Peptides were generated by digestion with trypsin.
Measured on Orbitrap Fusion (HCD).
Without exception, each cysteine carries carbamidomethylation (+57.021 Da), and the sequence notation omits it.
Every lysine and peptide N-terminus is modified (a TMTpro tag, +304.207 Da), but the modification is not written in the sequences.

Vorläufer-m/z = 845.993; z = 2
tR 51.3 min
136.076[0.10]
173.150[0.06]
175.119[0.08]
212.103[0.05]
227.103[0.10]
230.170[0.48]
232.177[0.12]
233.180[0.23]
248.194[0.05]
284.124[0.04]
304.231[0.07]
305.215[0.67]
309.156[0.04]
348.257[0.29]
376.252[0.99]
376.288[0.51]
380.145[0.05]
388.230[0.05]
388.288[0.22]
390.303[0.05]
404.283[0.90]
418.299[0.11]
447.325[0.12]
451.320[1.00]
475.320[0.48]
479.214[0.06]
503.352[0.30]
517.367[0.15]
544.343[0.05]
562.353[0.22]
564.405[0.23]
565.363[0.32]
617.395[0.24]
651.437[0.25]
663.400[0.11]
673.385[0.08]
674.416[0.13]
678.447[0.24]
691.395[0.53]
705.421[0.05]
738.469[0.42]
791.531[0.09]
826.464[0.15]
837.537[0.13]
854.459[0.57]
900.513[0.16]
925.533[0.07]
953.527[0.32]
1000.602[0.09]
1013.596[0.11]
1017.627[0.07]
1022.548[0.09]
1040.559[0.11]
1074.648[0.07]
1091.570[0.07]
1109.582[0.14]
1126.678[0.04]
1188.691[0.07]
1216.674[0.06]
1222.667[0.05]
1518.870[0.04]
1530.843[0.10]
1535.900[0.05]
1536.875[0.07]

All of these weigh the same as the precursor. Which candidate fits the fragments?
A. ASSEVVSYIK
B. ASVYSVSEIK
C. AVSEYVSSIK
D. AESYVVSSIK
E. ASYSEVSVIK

C - AVSEYVSSIK.

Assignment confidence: good, 90%
Annotation:
451.320 y1+
376.252 b1+
305.215 intact tag
854.459 b5+
691.395 b4+
475.320 b2+
738.469 y4+
953.527 b6+
348.257 a1+
651.437 y3+
564.405 y2+
562.353 b3+
826.464 a5+
1109.582 b8-H2O+
837.537 y5+
447.325 a2+
1040.559 b7+
663.400 a4+
136.076 immonium Y
1022.548 b7-H2O+
1000.602 y6+
673.385 b4-H2O+
925.533 a6+
1216.674 y8+
479.214 internal VSEY
380.145 internal SEY
1222.667 b9-H2O+
544.343 b3-H2O+
Looks chimeric with: VVNGPEILNK (2+), giving b2+ 503.352, y2+ 565.363, b3+ 617.395, b4+ 674.416, y3+ 678.447, y4+ 791.531, b6+ 900.513, b7+ 1013.596, y6+ 1017.627, y7+ 1074.648, b8+ 1126.678, y8+ 1188.691